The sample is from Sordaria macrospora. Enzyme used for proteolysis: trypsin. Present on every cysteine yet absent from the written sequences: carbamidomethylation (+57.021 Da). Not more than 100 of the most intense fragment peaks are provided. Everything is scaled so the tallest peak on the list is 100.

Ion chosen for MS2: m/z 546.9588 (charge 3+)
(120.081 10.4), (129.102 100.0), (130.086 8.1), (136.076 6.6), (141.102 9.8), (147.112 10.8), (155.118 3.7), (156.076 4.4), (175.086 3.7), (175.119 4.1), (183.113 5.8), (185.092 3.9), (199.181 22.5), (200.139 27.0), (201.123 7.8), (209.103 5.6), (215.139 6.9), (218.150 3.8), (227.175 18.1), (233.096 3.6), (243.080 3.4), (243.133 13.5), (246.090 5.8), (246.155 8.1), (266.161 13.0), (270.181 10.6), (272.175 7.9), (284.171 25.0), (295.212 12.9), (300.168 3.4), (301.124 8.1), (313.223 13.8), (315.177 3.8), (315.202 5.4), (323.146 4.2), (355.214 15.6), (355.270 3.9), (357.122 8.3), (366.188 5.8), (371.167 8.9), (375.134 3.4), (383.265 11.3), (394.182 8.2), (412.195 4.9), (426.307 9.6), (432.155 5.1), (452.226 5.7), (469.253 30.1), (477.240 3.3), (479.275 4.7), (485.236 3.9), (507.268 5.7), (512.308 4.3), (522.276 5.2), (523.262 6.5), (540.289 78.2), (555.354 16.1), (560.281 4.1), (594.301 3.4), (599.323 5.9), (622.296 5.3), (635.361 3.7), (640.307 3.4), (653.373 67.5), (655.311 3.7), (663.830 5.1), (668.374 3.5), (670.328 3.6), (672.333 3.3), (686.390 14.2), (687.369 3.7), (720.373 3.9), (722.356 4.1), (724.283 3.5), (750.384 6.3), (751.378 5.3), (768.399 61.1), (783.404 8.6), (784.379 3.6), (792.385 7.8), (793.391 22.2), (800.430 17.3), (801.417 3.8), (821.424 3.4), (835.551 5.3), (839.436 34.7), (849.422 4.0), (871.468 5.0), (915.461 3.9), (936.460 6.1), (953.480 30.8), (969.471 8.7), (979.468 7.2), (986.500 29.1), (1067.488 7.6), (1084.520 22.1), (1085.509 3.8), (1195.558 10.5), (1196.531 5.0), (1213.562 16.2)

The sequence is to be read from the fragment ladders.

The precursor is at m/z 546.9588, its charge is 3+, and its neutral mass is 1637.855 Da.

Series: y; read from: C-terminus; start: water plus a proton (19.018):
y1 147.112: +128.094 = K
y2 284.171: +137.059 = H
y4 469.253: +185.082 = perhaps A + N, or G + Q (order unknown)
y5 540.289: +71.036 = A
y6 653.373: +113.084 = L/I
y7 768.399: +115.026 = D
y8 839.436: +71.037 = A
y9 953.480: +114.044 = N
y10 1084.520: +131.040 = M
y11 1213.562: +129.042 = E
The gap from the last y ion to the whole peptide (MH+) is 425.30, which corresponds to a gap that this step does not resolve

Reading from the N-terminal end, the b series starts at a proton (1.007):
b2 200.139: +199.132 = perhaps A + K (order unknown)
b3 313.223: +113.084 = L/I
b4 426.307: +113.084 = L/I
b5 555.354: +129.047 = E
b6 686.390: +131.036 = M
b7 800.430: +114.040 = N
b8 871.468: +71.038 = A
b9 986.500: +115.032 = D

Together the steps give [199.132 Da]LLEMNADLA[185.082 Da]HK, with each open stretch written as its mass. L = Leu or Ile.

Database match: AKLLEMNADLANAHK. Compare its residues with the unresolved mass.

Gap 199.132 -> AK (199.132)
Gap 185.082 -> NA (185.080)
Whole peptide: calculated 1637.856 Da, measured 1637.855.

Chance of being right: 0.99
Assignments: 129.102 -> y1-H2O | 540.289 -> y5 | 653.373 -> y6 | 768.399 -> y7 | 839.436 -> y8 | 953.480 -> y9 | 469.253 -> y4 | 986.500 -> b9 | 200.139 -> b2 | 284.171 -> y2 | 199.181 -> internal-LL-CO | 1084.520 -> y10 | 227.175 -> internal-LL | 800.430 -> b7 | 1213.562 -> y11 | 555.354 -> b5 | 686.390 -> b6 | 313.223 -> b3 | 243.133 -> internal-LE | 266.161 -> y2-H2O | 295.212 -> b3-H2O | 147.112 -> y1 | 1195.558 -> y11-H2O | 426.307 -> b4 | 969.471 -> b9-NH3 | 783.404 -> b7-NH3 | 357.122 -> internal-EMN-H2O | 394.182 -> internal-ANAH | 130.086 -> y1-NH3 | 1067.488 -> y10-NH3 | 215.139 -> internal-LE-CO | 523.262 -> y5-NH3 | 750.384 -> y7-H2O | 936.460 -> y9-NH3 | 183.113 -> b2-NH3 | 246.090 -> internal-MN | 452.226 -> y4-NH3 | 209.103 -> internal-AH | 751.378 -> y7-NH3 | 432.155 -> internal-MNAD | 663.830 -> y12++ | 1196.531 -> y11-NH3 | 871.468 -> b8 | 323.146 -> internal-NAH | 355.270 -> internal-KLL | 485.236 -> b9-NH3++ | 720.373 -> y13++ | 655.311 -> y12-NH3++ | 668.374 -> b6-H2O | 821.424 -> y8-H2O | 375.134 -> internal-EMN | 477.240 -> y9++